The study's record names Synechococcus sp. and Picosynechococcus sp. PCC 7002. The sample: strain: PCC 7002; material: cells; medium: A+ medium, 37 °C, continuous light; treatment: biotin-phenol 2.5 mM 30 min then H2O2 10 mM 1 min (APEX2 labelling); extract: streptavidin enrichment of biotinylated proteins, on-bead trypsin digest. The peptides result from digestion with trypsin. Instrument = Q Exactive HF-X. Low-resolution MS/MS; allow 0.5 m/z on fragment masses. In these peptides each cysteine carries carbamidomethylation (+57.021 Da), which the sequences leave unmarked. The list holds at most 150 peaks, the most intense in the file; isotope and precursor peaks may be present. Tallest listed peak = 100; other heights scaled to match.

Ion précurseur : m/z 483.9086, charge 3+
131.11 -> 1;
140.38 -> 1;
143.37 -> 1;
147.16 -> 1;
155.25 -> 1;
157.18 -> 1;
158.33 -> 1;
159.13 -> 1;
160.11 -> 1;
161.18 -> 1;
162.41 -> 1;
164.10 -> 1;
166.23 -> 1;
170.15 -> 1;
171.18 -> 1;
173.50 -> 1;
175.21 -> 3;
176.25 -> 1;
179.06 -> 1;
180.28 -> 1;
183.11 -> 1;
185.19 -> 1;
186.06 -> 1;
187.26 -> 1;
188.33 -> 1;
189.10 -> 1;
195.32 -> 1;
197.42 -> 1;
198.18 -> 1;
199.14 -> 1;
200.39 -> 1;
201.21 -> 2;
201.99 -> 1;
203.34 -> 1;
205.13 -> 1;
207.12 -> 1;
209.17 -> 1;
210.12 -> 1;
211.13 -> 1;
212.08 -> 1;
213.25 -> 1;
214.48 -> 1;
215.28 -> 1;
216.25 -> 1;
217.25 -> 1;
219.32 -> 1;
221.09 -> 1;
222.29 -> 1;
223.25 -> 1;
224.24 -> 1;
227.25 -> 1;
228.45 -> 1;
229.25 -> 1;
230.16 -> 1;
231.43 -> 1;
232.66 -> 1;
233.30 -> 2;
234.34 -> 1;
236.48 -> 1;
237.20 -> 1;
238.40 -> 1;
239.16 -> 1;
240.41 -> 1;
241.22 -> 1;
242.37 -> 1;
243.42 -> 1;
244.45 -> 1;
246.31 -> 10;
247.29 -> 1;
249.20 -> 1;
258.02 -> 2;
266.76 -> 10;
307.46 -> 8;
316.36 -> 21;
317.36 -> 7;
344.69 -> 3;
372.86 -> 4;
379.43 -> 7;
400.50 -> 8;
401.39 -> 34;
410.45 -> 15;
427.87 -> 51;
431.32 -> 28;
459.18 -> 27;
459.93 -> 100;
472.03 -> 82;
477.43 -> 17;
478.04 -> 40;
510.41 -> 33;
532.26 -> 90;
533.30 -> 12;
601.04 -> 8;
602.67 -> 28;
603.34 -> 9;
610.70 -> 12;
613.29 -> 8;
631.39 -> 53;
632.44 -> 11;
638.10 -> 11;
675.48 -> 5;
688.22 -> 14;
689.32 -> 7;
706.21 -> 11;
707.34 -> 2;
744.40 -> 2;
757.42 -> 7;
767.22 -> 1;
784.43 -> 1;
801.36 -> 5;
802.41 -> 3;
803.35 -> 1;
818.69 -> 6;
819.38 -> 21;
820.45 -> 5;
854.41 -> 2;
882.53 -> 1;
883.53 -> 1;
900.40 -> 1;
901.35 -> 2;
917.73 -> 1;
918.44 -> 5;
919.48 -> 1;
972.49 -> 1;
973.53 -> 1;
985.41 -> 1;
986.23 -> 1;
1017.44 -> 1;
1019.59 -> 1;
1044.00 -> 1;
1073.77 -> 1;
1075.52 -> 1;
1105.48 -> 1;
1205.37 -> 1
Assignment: MTNNASSIVTNAAR
Posterior probability: 0.99
PTMs: none; Calculated monoisotopic mass: 1448.7042 Da; Cleavages seen: 6 of 13; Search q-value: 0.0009; From protein: C-phycocyanin subunit beta (cpcB, P03944); Location: 44-57; Measured neutral mass: 1448.704 Da; Order taken from the database: M1-S7, N11-A12
Identified fragments: 175.21 y1+, 246.31 y2+, 431.32 y4+, 631.39 y6+, 316.36 y6++, 372.86 y7++, 706.21 b7+, 819.38 b8+, 410.45 b8++, 918.44 b9+, 510.41 b10++, 602.67 b12++, 638.10 b13++, 613.29 y6-H2O+, 688.22 b7-H2O+, 344.69 b7-H2O++, 801.36 b8-H2O+, 401.39 b8-H2O++, 266.76 y5++ or b5++, 459.93 y9++ or b9++, 532.26 b5+ or y5+, 478.04 precursor-H2O+++, 632.44 y6+ isotope, 707.34 b7+ isotope, 820.45 b8+ isotope, 919.48 b9+ isotope